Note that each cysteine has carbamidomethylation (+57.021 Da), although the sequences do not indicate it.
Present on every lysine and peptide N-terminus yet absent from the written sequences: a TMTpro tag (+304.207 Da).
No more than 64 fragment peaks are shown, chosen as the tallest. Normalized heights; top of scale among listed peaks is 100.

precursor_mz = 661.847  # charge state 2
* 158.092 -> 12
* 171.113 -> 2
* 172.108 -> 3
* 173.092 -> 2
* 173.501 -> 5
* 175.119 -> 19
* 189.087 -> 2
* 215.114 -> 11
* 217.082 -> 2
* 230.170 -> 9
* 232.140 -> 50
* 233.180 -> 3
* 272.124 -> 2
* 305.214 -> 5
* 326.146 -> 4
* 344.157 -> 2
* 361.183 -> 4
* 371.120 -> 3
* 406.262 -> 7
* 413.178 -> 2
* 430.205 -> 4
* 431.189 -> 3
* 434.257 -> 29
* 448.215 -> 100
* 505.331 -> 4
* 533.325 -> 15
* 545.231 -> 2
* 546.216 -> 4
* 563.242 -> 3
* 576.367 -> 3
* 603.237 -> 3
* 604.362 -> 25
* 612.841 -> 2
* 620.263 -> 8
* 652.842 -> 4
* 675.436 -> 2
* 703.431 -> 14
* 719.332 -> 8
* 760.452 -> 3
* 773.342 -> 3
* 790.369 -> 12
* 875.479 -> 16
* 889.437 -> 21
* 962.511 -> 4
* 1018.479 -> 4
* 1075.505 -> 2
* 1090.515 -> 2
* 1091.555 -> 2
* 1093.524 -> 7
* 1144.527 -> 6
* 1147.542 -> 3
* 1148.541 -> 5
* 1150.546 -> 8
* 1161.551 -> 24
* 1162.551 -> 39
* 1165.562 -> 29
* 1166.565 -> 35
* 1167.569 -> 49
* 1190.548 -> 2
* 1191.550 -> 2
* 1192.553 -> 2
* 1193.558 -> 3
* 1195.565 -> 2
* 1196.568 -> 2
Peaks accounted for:
ion	m/z
y1	175.119
y2	232.140
y3	361.183
y4	448.215
y5	563.242
y6	620.263
y7	719.332
y8	790.369
y9	889.437
b1	434.257
b2	533.325
b3	604.362
b4	703.431
b5	760.452
b6	875.479
b7	962.511
b8	1091.555
y1-17	158.092
y2-17	215.114
y3-17	344.157
y4-18	430.205
y4-17	431.189
y5-18	545.231
y5-17	546.216
y6-17	603.237
y8-17	773.342
a1	406.262
a2	505.331
a3	576.367
a4	675.436
prec-18(2+)	652.842
int VA	171.113
int SE-28	189.087
int SE	217.082
int VGD	272.124
intact tag	305.214
Best match: EVAVGDSEGR (very high, 99%)
Modifications: only the fixed ones
Monoisotopic mass: 1321.6798 Da
Matched intensity: 61%
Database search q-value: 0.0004
Order not shown by the fragments: none

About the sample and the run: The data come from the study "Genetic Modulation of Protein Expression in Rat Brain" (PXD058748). Source species: Rattus norvegicus. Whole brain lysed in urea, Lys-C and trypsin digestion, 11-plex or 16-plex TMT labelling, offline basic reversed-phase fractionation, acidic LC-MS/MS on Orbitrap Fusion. Experimental condition: material: whole brain. Enzyme: trypsin. The measurements used Orbitrap Fusion as the mass spectrometer and HCD for fragmentation.